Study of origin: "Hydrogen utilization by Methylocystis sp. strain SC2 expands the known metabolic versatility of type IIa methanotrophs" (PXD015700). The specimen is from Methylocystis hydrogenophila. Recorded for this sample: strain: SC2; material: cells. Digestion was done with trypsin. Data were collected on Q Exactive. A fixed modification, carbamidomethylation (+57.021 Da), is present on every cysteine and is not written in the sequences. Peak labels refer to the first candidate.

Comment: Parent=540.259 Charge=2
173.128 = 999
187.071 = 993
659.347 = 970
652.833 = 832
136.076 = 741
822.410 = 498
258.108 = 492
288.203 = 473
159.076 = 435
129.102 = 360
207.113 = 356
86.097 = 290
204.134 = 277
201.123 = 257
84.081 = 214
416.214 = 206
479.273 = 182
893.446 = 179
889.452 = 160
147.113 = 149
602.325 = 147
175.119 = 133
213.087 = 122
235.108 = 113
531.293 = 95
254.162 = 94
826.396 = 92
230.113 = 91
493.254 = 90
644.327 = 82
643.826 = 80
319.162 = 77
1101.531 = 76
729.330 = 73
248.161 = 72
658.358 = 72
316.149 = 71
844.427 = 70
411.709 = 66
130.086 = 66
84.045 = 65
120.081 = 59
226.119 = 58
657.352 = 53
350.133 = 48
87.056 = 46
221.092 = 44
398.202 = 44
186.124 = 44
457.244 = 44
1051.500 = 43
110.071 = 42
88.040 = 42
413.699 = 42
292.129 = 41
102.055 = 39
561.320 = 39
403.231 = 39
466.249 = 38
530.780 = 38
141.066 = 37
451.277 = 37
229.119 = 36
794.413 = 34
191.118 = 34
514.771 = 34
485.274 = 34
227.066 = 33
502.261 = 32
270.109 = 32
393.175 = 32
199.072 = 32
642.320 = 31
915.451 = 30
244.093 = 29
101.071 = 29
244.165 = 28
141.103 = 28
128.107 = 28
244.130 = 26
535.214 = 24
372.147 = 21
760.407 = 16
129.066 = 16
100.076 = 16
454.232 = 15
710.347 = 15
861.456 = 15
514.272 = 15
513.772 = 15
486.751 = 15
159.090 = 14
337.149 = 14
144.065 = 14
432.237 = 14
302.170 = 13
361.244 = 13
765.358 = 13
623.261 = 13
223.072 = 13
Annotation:
m/z 187.071: b2
m/z 659.347: y6
m/z 136.076: immonium Y
m/z 822.410: y7
m/z 258.108: b3
m/z 288.203: y2
m/z 159.076: a2
m/z 207.113: AY-CO internal
m/z 86.097: immonium L/I
m/z 893.446: y8
m/z 602.325: y5
m/z 175.119: y1
m/z 235.108: AY internal
m/z 531.293: y4
m/z 230.113: a3
m/z 411.709: y7^2
m/z 84.045: immonium Q-NH3
m/z 221.092: YG internal
m/z 88.040: a1
m/z 292.129: AYG internal
m/z 403.231: y3
m/z 229.119: DI internal
m/z 642.320: y6-NH3
m/z 244.093: QD internal
m/z 101.071: immonium Q
m/z 129.066: GA internal
Interpretation: DAAYGAQDIR (firm, 99%)
PTMs: none
Formula: C45H70N14O17
Intensity explained: 51%
Backbone bonds with an ion: 8 of 9
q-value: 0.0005
Stretches of unproven order: D1-A2
Probably mixed in: SLDPRPQPPSEPDGK [z=3] - y1 147.113, b2 201.123, y2 204.134, b3 316.149, y3 319.162, y4 416.214, b7 794.413, y8 826.396, y10 1051.500